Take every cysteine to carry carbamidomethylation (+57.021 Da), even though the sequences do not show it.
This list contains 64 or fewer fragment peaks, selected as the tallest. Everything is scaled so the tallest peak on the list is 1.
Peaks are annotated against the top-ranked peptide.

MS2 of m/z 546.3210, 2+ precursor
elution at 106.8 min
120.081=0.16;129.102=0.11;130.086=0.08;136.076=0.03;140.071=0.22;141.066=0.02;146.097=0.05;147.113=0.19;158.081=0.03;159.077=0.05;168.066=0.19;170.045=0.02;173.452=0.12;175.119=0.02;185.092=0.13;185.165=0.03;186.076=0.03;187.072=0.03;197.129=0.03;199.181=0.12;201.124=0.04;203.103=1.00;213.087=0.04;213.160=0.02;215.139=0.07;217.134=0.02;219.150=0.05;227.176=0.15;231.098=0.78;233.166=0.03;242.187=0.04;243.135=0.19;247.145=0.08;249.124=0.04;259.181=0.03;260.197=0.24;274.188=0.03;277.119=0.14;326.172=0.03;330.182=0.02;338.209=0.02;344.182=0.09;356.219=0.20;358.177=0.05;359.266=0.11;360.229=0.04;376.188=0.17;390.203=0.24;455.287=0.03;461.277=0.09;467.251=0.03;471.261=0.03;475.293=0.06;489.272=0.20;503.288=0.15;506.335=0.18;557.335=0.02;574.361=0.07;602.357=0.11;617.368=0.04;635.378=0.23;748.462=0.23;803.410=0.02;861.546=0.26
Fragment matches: y1 (147.113), y2 (260.197), y3 (359.266), y4 (506.335), y5 (635.378), y6 (748.462), y7 (861.546), b2 (231.098), b3 (344.182), y1-H2O (129.102), y1-NH3 (130.086), y2-H2O (242.187), y5-H2O (617.368), b2-H2O (213.087), b3-H2O (326.172), a2 (203.103), int(VI-CO) (185.165), int(LL-CO) (199.181), int(VI) (213.160), int(EL-CO) (215.139), int(FV-CO) (219.150), int(LL) (227.176), int(EL) (243.135), int(FV) (247.145), int(EF-CO) (249.124), int(EF) (277.119), int(ELL-H2O) (338.209), int(ELL) (356.219), int(EFV-H2O) (358.177), int(FVI) (360.229), int(EFV) (376.188), int(LEF) (390.203), int(LEFV) (489.272), int(LLEF) (503.288), immonium F (120.081)
Candidate sequences: {"TELLEFVIK": 0.99}
Modifications: none
Error: +0.0 ppm
Cleavages seen: 7 of 8
Protein's organism: Fusobacterium nucleatum
Observed mass: 1090.627 Da

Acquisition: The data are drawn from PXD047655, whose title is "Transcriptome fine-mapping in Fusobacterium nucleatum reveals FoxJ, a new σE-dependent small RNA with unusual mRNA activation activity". Species: Fusobacterium nucleatum subsp. nucleatum ATCC 23726. Experimental condition: strain: ATCC 23726; material: cells; genome: NZ_CP028109.1. Digested with trypsin. Instrument: Orbitrap Fusion, HCD.